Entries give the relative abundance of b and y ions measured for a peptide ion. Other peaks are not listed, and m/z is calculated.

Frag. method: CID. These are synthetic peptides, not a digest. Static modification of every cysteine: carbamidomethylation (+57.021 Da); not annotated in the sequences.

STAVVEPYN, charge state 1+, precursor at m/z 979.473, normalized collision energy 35
296.124 9 y2
359.193 3 b4
393.177 100 y3
458.261 7 b5
522.219 33 y4
587.304 59 b6
621.288 22 y5
684.356 2 b7
720.356 9 y6
791.393 11 y7
847.420 44 b8

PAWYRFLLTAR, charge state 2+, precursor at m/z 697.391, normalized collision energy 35
246.156 7 y2
287.190 2 y5(2+)
337.674 3 b5(2+)
347.204 19 y3
355.176 24 b3
411.208 3 b6(2+)
438.774 3 y7(2+)
460.288 28 y4
467.750 8 b7(2+)
518.240 11 b4
520.306 14 y8(2+)
524.292 7 b8(2+)
573.372 35 y5
574.816 12 b9(2+)
610.335 5 b10(2+)
613.346 32 y9(2+)
648.864 23 y10(2+)
674.341 52 b5
720.440 100 y6
821.409 14 b6
876.541 4 y7
934.493 37 b7
1039.605 4 y8
1047.577 58 b8
1148.625 26 b9
1219.662 69 b10
1225.684 2 y9

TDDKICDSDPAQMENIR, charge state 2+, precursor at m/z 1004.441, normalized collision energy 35
402.246 3 y3
460.204 3 b4
531.289 3 y4
573.288 11 b5
574.232 2 b10(2+)
662.329 8 y5
733.319 3 b6
790.388 4 y6
838.890 12 y14(2+)
848.345 15 b7
861.425 2 y7
896.404 37 y15(2+)
917.385 2 b16(2+)
935.378 2 b8
953.917 1 y16(2+)
958.477 100 y8
1050.404 43 b9
1073.504 7 y9
1160.536 25 y10
1218.494 2 b11
1275.563 8 y11
1346.553 4 b12
1435.594 24 y12
1477.593 2 b13
1548.678 8 y13
1606.636 2 b14
1833.763 2 b16

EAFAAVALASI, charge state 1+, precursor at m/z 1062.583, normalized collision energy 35
490.230 1 b5
573.361 3 y6
589.298 5 b6
644.398 5 y7
660.335 10 b7
715.435 8 y8
773.419 39 b8
844.456 100 b9
931.488 73 b10